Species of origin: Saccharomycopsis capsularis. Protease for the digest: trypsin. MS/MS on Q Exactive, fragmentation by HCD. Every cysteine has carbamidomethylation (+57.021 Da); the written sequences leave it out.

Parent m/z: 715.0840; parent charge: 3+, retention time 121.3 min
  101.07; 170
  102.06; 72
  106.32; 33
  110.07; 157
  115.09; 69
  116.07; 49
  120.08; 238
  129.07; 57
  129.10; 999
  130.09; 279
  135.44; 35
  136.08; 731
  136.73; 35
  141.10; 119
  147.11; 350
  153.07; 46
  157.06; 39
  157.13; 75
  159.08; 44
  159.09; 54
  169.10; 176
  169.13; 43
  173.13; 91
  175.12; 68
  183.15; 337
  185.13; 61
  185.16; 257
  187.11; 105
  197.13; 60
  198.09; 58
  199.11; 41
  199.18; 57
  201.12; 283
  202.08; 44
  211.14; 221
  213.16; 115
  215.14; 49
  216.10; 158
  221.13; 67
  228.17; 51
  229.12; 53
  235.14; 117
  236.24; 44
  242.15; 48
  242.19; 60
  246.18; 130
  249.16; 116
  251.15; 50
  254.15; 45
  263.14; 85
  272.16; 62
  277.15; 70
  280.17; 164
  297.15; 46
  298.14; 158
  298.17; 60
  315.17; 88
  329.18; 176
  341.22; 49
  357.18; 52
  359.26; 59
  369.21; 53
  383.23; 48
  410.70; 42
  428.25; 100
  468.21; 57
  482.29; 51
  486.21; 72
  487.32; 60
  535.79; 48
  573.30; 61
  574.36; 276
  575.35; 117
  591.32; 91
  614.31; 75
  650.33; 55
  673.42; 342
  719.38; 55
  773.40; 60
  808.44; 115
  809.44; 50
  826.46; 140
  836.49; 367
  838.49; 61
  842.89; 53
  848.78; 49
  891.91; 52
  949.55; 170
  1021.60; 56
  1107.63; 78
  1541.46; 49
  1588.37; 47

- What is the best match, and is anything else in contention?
  VLKPAESTPLSALYVSQLVK
Probability: 0.99
Competing matches: nothing close

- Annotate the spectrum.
  129.10 (y1-H2O); 136.08 (immonium Y); 836.49 (y7); 147.11 (y1); 673.42 (y6); 130.09 (y1-NH3); 574.36 (y5); 185.16 (a2); 211.14 (b4-NH3 2+); 329.18 (internal SQL); 101.07 (immonium Q); 280.17 (internal PLS-H2O); 298.14 (internal PAE); 826.46 (b8); 246.18 (y2); 213.16 (b2); 808.44 (b8-H2O); 428.25 (internal VSQL); 315.17 (internal VSQ); 1107.63 (y10); 102.06 (immonium E); 272.16 (internal LSA); 298.17 (internal PLS); 487.32 (y4); 359.26 (y3); 369.21 (internal PLSA); 228.17 (y2-H2O); 482.29 (internal PLSAL); 809.44 (b8-NH3); 341.22 (internal QLV); 297.15 (internal VSQ-H2O); 254.15 (internal LSA-H2O)

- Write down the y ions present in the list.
  y1, y2, y3, y4, y5, y6, y7 and y10.

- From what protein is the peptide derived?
  Aldehyde dehydrogenase 5, mitochondrial (DASC09_036440, A0AAV5QNR9, Saccharomycopsis crataegensis), residues 255 to 274.

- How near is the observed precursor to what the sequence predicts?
  The theoretical value, m/z 715.0839, yields a relative error of +0.1 ppm.